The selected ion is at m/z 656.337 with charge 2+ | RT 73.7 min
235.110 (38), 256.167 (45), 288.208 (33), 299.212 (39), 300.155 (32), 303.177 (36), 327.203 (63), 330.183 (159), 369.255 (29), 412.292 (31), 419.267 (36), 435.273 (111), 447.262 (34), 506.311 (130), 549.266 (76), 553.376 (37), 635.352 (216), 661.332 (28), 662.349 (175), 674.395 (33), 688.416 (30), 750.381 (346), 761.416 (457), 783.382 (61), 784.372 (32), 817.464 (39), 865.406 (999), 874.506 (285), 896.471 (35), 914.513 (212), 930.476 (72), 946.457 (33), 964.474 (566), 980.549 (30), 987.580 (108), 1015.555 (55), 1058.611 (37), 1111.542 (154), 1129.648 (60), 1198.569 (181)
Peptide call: LSFVDDEAFIR (prob. 99%)
Formula: C60H90N14O19
Theoretical neutral mass: 1310.6507 Da
Explained intensity: 59%
Bond coverage: 9 of 10
Organism: Homo sapiens
Specificity: one end was not made by the enzyme
Order not shown by the fragments: I10-R11
Labelled peaks: 288.208 -> y2; 435.273 -> y3; 506.311 -> y4; 635.352 -> y5; 750.381 -> y6; 865.406 -> y7; 964.474 -> y8; 1111.542 -> y9; 1198.569 -> y10; 447.262 -> b4; 946.457 -> y8-18; 330.183 -> b3-18; 419.267 -> a4; 235.110 -> internal-SF

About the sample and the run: Sample organism: Homo sapiens. The digest was prepared with trypsin. Data acquired on timsTOF Pro.